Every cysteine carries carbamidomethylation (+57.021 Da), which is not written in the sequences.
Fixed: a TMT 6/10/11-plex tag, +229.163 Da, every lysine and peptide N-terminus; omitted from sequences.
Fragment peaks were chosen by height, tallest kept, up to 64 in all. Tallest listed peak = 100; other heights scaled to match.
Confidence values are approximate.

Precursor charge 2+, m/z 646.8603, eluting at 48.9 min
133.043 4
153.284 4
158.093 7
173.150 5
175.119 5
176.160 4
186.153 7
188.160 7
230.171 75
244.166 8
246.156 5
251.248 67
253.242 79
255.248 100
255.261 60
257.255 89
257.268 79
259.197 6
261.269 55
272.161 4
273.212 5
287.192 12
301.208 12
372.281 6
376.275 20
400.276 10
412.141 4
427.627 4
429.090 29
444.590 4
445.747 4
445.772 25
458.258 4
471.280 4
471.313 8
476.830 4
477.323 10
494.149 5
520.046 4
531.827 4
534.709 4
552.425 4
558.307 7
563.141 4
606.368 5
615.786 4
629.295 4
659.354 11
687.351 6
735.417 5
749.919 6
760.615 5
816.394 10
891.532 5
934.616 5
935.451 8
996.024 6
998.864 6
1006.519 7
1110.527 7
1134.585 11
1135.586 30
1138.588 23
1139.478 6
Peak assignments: 376.275 [y1], 477.323 [y2], 606.368 [y3], 735.417 [y4], 1006.519 [y7], 287.192 [b1], 471.280 [b3], 558.307 [b4], 687.351 [b5], 816.394 [b6], 259.197 [a1], 659.354 [a5], 230.171 [whole tag]
Best match: GPSSEETK (80%)

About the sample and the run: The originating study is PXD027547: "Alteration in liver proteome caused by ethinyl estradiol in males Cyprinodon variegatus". The sample material stems from Cyprinodon variegatus. Sample details: run type: fraction series; material: liver; sex: male; TMT mix: 5 ethinyl estradiol 100 ng/L pools and 5 solvent control (DMSO) pools; time: 7 days exposure. The protease used was trypsin. Instrument of acquisition: LTQ Orbitrap Elite.